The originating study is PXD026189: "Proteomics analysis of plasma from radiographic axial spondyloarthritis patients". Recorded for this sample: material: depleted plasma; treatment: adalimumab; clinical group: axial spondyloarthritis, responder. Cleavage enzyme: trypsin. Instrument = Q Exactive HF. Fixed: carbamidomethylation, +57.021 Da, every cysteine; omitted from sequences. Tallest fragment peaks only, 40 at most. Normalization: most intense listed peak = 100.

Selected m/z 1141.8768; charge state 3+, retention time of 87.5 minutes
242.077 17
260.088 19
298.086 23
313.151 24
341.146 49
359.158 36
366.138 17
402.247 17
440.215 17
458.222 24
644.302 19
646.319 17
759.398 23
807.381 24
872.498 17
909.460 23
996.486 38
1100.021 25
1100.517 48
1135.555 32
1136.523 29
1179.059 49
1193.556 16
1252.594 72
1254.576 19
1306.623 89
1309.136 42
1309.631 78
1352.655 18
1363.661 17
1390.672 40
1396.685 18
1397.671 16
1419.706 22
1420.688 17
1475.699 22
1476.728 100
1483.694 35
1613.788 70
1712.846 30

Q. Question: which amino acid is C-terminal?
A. Arginine (R).

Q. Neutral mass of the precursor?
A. 3422.609 Da, which is the difference m/z − 1.00728 multiplied by 3.

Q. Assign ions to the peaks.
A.
- y7, 909.460
- y8, 996.486
- y10, 1306.623
- y11, 1419.706
- y12, 1476.728
- y13, 1613.788
- y14, 1712.846
- y19^2, 1100.021
- y20^2, 1135.555
- y21^2, 1179.059
- y22^2, 1252.594
- y23^2, 1309.136
- y24^2, 1390.672
- y25^2, 1483.694
- b3, 260.088
- b4, 359.158
- b5, 458.222
- b6, 644.302
- b7, 807.381
- b3-18, 242.077
- b4-18, 341.146
- b5-18, 440.215
- b10-18, 1136.523
- y19^2+i, 1100.517
- y23^2+i, 1309.631

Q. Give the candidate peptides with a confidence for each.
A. GDSVVWYLFSAGNEADVHGIYFSGNTYLWR, probability 99%

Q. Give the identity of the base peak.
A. m/z 1476.728 is labelled y12, which refers to the last 12 residues (GIYFSGNTYLWR), charge 1+.

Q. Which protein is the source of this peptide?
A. Ceruloplasmin (CP, P00450), residues 639 to 668.

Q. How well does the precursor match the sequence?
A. m/z calculated: 1141.8738. Resulting error: +2.6 ppm.

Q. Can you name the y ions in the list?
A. y7, y8, y10, y11, y12, y13, y14, y19, y20, y21, y22, y23, y24 and y25.